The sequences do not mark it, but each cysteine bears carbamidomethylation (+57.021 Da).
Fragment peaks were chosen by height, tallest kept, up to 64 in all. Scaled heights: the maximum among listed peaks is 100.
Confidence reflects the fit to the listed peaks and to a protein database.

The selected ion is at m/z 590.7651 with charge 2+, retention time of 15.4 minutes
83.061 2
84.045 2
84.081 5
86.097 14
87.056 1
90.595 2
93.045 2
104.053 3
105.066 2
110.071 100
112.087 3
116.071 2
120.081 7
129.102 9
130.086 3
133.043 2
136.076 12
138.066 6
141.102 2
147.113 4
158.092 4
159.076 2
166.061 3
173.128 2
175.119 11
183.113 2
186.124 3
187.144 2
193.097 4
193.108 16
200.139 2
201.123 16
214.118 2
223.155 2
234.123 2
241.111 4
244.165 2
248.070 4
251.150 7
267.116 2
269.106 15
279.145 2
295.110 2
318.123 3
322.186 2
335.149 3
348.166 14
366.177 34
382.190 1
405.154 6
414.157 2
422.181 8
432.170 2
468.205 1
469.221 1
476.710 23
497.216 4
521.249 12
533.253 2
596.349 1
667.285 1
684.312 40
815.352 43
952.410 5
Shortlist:
1) DLHMYVSCR, very strong
Chemical formula: C49H77N15O15S2; Theoretical neutral mass: 1179.5165 Da; Precursor error: -0.7 ppm; Explained intensity: 80%; Backbone bonds with an ion: 8 of 8; Observed mass: 1179.516 Da; Order taken from the database: none
Assigned peaks: 175.119 y1 | 335.149 y2 | 422.181 y3 | 521.249 y4 | 684.312 y5 | 815.352 y6 | 952.410 y7 | 476.710 y7 2+ | 533.253 y8 2+ | 366.177 b3 | 497.216 b4 | 158.092 y1-NH3 | 318.123 y2-NH3 | 405.154 y3-NH3 | 667.285 y5-NH3 | 348.166 b3-H2O | 201.123 a2 | 469.221 a4 | 223.155 int(LH-CO) | 241.111 int(HM-CO) | 248.070 int(SC) | 251.150 int(LH) | 267.116 int(MY-CO) | 269.106 int(HM) | 295.110 int(MY) | 382.190 int(LHM) | 432.170 int(HMY) | 86.097 imm(L/I) | 104.053 imm(M) | 110.071 imm(H) | 112.087 imm(R-NH3) | 133.043 imm(C(cam)) | 136.076 imm(Y)

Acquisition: Proteolysis was carried out with trypsin. The instrument in this experiment was Q Exactive; ions were fragmented by HCD.